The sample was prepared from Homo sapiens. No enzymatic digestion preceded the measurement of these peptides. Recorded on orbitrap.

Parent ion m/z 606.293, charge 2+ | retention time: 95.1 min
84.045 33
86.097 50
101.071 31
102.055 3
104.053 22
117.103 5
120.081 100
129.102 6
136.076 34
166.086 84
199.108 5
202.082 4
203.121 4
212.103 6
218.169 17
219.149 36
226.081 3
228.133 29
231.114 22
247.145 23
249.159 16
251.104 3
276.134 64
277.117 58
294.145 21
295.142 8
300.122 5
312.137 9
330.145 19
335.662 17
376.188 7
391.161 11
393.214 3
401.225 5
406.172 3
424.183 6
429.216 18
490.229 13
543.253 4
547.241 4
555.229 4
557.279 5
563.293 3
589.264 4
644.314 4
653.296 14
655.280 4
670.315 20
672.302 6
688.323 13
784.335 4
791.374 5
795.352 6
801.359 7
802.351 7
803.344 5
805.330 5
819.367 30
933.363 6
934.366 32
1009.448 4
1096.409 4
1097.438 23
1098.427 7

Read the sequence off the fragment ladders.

Precursor: m/z 606.293; charge: 2+; neutral mass: 1210.571 Da.

Series: y; read from: C-terminus; start: water plus a proton (19.018):
y1 166.086: +147.068 = F
y2 294.145: +128.059 = Q
y3 393.214: +99.069 = V
Spacing between the final y ion and MH+: 818.36 = a gap, left open

Here is the b series, read from the N-terminus and starting from a proton (1.007):
b2 247.145: +246.138 = a gap that fits F + V (order open)
b3 376.188: +129.043 = E
b4 490.229: +114.041 = N
b6 688.323: +198.094 = a gap that fits P + T (order open)
b7 819.367: +131.044 = M
Delta mass, final b ion to full peptide (MH+ minus water): 374.20 = a gap, left open

That gives [246.138]EN[198.094]MVQF; these steps do not settle the rest.

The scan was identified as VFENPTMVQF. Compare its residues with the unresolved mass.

- VF: calculated 246.137, observed 246.138
- PT: calculated 198.100, observed 198.094
Peptide mass: 1210.569 Da (calculated).

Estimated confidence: confident, 99%
Identified fragments:
166.086  y1
294.145  y2
393.214  y3
247.145  b2
376.188  b3
490.229  b4
688.323  b6
819.367  b7
276.134  y2-H2O
277.117  y2-NH3
670.315  b6-H2O
801.359  b7-H2O
802.351  b7-NH3
219.149  a2
791.374  a7
199.108  internal-PT
203.121  internal-MV-CO
212.103  internal-NP
228.133  internal-VQ
231.114  internal-MV
391.161  internal-FEN
429.216  internal-PTMV
557.279  internal-PTMVQ
84.045  E-H2O immonium
101.071  Q immonium
102.055  E immonium
104.053  M immonium
120.081  F immonium